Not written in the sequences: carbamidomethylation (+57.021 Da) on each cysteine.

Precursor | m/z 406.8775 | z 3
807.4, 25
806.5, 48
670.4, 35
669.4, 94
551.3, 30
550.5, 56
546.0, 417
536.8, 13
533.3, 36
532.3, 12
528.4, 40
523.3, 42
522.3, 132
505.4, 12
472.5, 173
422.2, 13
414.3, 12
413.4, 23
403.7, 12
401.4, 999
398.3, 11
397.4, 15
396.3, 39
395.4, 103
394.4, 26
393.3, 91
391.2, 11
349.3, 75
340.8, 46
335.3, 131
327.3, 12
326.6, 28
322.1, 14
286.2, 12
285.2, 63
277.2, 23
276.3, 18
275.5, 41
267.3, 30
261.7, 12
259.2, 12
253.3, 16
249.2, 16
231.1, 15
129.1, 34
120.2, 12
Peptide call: KFHHFEAFR
Certainty: confident
Modifications: none | Molecular formula: C59H79N17O12 | Monoisotopic mass: 1217.6094 Da | Cleavages seen: 6 of 8 | Observed mass: 1217.611 Da
Peak assignments: prec-H2O+++ 401.4, y8++ 546.0, y7++ 472.5, y4 522.3, y5++ 335.3, y5 669.4, y3 393.3, b5++ 349.3, b4 550.5, y6 806.5, y4 M+1 523.3, b4-NH3 533.3, y5 M+1 670.4, y3 M+1 394.4, y6 M+1 807.4, b3 413.4

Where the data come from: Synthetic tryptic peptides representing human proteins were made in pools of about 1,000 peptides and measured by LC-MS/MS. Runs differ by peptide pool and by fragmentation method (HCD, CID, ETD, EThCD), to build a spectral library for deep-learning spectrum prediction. The sample: run type: standard; material: synthetic tryptic peptide pool. How were the spectra acquired? On Orbitrap Fusion ETD, using CID. Fragment m/z values are accurate only to about 0.5. Origin: chemical peptide synthesis.